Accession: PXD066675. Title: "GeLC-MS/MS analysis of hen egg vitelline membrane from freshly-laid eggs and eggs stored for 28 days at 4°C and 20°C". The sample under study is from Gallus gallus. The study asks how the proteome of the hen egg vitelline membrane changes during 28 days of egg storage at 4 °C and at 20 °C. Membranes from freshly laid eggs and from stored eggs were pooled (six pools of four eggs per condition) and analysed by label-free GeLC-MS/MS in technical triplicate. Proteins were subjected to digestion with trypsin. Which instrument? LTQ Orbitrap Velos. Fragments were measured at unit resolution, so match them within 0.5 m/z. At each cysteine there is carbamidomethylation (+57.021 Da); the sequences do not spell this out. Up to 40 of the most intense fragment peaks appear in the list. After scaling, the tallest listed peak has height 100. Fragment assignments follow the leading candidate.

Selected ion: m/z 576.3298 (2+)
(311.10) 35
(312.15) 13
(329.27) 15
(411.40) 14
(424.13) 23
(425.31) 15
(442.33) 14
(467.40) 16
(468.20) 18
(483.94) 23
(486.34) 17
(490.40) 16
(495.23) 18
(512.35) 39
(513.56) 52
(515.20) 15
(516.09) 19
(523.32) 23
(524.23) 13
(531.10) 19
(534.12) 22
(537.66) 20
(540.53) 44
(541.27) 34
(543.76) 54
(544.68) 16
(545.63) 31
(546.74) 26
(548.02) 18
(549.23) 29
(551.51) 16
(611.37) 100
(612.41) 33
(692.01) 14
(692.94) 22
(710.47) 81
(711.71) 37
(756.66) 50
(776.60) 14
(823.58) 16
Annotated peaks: 411.40 (y3 +VHR), 512.35 (y4 +T), 611.37 (y5 +V), 710.47 (y6 +V), 823.58 (y7 +L), 329.27 (b3 +EAQ), 442.33 (b4 +L), 541.27 (b5 +V), 495.23 (y4-NH3), 311.10 (b3-H2O), 424.13 (b4-H2O), 523.32 (b5-H2O), 612.41 (y5 isotope)
Best hit: EAQLVVTVHR
Reliability: secure
Close rivals: none found
Modifications: none; Formula: C50H86N16O15; Calculated mass: 1150.6459 Da; Error: -0.7 ppm; Bond coverage: 5 of 9; Source protein: Zona pellucida sperm-binding protein 3 (ZP3, P79762); Location: 60-69; Species: Gallus gallus; Precursor neutral mass: 1150.645 Da